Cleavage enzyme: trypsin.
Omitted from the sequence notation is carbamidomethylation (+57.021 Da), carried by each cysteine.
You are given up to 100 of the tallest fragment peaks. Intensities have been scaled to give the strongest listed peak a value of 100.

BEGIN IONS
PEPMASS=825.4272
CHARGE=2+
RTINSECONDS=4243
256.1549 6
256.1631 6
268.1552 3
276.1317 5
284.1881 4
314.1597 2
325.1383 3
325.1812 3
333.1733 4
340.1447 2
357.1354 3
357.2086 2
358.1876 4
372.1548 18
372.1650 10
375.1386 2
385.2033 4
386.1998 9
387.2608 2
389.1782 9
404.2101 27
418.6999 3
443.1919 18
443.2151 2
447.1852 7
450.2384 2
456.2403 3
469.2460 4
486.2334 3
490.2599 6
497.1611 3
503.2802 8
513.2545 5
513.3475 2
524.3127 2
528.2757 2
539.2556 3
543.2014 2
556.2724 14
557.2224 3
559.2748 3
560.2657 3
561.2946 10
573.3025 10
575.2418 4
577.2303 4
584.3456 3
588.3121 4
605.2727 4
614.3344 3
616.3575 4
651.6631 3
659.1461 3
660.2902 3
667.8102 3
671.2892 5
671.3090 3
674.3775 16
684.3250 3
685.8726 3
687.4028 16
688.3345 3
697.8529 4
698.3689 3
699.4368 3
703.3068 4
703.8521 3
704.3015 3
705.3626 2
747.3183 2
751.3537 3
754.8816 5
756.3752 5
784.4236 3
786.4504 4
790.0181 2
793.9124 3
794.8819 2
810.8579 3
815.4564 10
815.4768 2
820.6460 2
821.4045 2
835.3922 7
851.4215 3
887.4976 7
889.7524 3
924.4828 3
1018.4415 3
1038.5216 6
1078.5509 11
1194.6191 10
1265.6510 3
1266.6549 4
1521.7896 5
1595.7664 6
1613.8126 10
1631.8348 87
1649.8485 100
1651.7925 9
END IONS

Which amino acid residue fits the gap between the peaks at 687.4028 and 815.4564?
The two peaks differ by 128.0536; this matches glutamine (Q), residue mass 128.0586.

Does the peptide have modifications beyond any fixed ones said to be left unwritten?
Modified: yes (oxidation on M3).

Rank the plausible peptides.
#1 QLM[+15.9949]ALDFQALVAGEK | 99%

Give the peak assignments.
333.17: y3, 404.21: y4, 503.28: y5, 616.36: y6, 687.40: y7, 815.46: y8, 1521.79: y14, 389.18: b3, 573.30: b5, 688.33: b6, 835.39: b7, 386.20: y4-H2O, 372.15: b3-NH3, 443.19: b4-NH3, 556.27: b5-NH3, 671.31: b6-NH3, 1649.85: precursor, 447.19: internal M[+15.9949]ALD